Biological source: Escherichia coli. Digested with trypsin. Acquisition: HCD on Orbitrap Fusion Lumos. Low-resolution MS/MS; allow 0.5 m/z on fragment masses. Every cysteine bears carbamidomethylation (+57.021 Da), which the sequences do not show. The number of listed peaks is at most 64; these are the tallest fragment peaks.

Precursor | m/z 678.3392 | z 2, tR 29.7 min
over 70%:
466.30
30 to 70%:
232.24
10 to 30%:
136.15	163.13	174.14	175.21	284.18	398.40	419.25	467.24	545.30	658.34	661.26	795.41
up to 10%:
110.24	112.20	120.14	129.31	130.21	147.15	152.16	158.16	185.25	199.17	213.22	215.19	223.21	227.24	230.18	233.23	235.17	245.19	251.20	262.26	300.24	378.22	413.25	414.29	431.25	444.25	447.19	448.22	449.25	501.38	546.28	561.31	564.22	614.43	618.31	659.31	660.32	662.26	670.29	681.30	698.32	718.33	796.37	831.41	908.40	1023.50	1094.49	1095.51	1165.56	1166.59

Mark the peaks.
110.24 = imm. H | 158.16 = y1-NH3 | 163.13 = a1 | 175.21 = y1 | 215.19 = y2-NH3 | 232.24 = y2 | 262.26 = b2 | 398.40 = y7++ | 444.25 = y4 | 448.22 = b4 | 545.30 = y5 | 546.28 = y5 isotope | 561.31 = b5 | 658.34 = y6 | 659.31 = y6 isotope | 698.32 = b6 | 795.41 = y7 | 796.37 = y7 isotope | 1023.50 = y9 | 1094.49 = y10 | 1095.51 = y10 isotope | 1165.56 = y11 | 1166.59 = y11 isotope

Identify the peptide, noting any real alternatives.
W[+3.9949]AADIHITPDGR (fairly confident, 90%)

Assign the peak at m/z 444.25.
Assignment for m/z 444.25: y4, i.e. the last 4 residues (PDGR), charge 1+.

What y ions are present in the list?
y1, y2, y4, y5, y6, y7, y9, y10 and y11.

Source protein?
6-phosphogluconolactonase (pgl, Q8X926), residues 230 to 241.